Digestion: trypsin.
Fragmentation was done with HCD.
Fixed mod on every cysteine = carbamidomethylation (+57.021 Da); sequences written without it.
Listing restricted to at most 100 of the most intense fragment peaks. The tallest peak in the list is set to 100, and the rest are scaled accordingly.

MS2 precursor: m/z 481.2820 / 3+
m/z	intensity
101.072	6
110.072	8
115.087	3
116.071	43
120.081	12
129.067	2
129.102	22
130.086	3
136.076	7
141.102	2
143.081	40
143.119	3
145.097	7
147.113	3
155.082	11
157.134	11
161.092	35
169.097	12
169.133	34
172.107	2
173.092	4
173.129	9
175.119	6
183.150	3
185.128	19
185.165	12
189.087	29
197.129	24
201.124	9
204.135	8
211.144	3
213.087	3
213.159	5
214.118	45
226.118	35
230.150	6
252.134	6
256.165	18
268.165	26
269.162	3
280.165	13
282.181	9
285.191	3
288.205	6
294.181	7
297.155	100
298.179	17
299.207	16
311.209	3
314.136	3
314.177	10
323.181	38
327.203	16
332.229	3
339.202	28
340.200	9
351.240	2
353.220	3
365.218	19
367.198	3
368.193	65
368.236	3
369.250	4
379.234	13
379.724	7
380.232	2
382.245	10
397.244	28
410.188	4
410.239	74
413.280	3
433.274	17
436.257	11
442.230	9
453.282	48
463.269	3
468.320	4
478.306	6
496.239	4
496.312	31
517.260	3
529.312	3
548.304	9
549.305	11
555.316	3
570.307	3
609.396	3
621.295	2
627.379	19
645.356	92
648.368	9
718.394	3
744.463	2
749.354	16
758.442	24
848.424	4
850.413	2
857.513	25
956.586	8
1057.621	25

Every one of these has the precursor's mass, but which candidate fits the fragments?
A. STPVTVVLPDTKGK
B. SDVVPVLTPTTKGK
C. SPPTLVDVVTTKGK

STPVTVVLPDTKGK (A). Ion matches (b and y): 16 for A, 5 for B and 5 for C.

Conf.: confident
Annotation: y6 (645.36), y6^2+ (323.18), a2 (161.09), int. PVTVV (496.31), b2 (189.09), int. PVTV (397.24), y8 (857.51), y10 (1057.62), y7 (758.44), y1-18 (129.10), y12^2+ (627.38), y4 (433.27), y6-18^2+ (314.18), y5 (548.30), int. PDTK (442.23), b13^2+ (648.37), y9 (956.59), y2 (204.14), y7^2+ (379.72), int. PDT (314.14), int. PVTVVL (609.40), y10^2+ (529.31), y1 (147.11), b4-18 (367.20), y1-17 (130.09), y3 (332.23)